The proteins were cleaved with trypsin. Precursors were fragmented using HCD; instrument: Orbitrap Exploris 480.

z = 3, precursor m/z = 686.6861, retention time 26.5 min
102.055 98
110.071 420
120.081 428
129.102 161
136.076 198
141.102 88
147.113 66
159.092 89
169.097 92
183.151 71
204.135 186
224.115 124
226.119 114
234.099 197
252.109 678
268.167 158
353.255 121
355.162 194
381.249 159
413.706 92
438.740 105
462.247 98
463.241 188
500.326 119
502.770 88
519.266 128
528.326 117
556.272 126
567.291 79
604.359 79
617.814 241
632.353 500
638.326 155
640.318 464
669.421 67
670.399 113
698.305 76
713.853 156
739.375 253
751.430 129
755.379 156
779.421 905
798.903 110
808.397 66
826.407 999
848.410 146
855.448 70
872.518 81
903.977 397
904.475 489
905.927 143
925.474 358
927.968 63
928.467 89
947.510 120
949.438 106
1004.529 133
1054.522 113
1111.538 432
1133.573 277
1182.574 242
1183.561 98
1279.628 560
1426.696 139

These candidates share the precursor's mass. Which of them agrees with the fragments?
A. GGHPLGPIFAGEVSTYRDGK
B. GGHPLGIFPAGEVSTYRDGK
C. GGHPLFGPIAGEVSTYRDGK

Candidate B, GGHPLGIFPAGEVSTYRDGK. In terms of matched b and y ions, the counts are 25 for A, 31 for B and 24 for C.

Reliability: 99%
Assignments:
826.407 y7
779.421 b8
252.109 b3
1279.628 y12
632.353 b7
904.475 y17^2+ iso1
640.318 y12^2+
1111.538 y10
120.081 imm. F
110.071 imm. H
903.977 y17^2+
925.474 y8
1133.573 b12
739.375 y6
1182.574 y11
136.076 imm. Y
234.099 b3-H2O
355.162 internal PAGE
463.241 y8^2+
204.135 y2
129.102 y1-H2O
381.249 internal PLGI
268.167 internal PLG
713.853 y13^2+
638.326 y5
1426.696 y13
1004.529 b11
751.430 a8
519.266 b6
556.272 y10^2+
224.115 a3
947.510 b10
226.119 internal PAG
1054.522 y9
798.903 y15^2+
438.740 b9^2+
462.247 b5
102.055 imm. E
169.097 internal PA
413.706 y7^2+
928.467 b18^2+ iso1
141.102 internal PA-CO
502.770 b11^2+
567.291 b12^2+
604.359 a7
855.448 y16^2+
147.113 y1
808.397 y7-H2O
927.968 b18^2+